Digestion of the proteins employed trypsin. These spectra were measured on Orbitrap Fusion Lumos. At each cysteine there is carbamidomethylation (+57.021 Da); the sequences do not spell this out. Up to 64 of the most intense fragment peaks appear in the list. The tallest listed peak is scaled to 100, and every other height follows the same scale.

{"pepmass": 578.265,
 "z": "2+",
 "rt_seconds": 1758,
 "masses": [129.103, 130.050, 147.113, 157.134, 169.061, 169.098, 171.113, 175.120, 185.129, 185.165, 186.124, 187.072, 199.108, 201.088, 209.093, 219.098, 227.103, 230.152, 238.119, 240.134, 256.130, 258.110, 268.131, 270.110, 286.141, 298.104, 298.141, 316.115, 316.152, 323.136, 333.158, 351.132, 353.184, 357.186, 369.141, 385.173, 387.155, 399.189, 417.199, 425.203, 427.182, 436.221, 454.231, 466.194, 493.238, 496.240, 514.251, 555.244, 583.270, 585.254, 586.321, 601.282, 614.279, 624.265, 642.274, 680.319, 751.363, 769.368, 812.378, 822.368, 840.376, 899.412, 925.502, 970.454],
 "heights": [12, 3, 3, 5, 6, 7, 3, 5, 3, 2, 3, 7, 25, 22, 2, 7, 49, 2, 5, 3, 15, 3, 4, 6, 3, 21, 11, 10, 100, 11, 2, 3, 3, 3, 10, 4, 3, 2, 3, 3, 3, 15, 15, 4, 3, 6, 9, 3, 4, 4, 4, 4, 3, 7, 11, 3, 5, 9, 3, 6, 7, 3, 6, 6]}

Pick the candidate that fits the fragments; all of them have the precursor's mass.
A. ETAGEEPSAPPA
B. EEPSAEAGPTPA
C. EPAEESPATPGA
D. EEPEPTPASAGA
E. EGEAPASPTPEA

E. Matched b and y ions by option: 0 for A, 0 for B, 3 for C, 0 for D and 12 for E.

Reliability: almost certain, 99%
Peaks accounted for: 169.061 = b2-H2O, 169.098 = internal-AP, 171.113 = internal-PT-CO, 187.072 = b2, 199.108 = internal-PT, 201.088 = y2-H2O, 209.093 = internal-PE-H2O, 219.098 = y2, 227.103 = internal-PE, 238.119 = internal-PAS-H2O, 240.134 = internal-APA, 256.130 = internal-PAS, 258.110 = internal-GEA, 268.131 = internal-SPT-H2O, 286.141 = internal-SPT, 298.104 = b3-H2O, 298.141 = y3-H2O, 316.115 = b3, 316.152 = y3, 353.184 = internal-PASP, 369.141 = b4-H2O, 387.155 = b4, 399.189 = y4-H2O, 417.199 = y4, 425.203 = internal-PTPE, 454.231 = internal-PASPT, 466.194 = b5-H2O, 496.240 = y5-H2O, 514.251 = y5, 555.244 = b6, 583.270 = y6-H2O, 601.282 = y6, 614.279 = a7, 624.265 = b7-H2O, 642.274 = b7, 751.363 = y8-H2O, 769.368 = y8, 812.378 = a9, 822.368 = b9-H2O, 840.376 = b9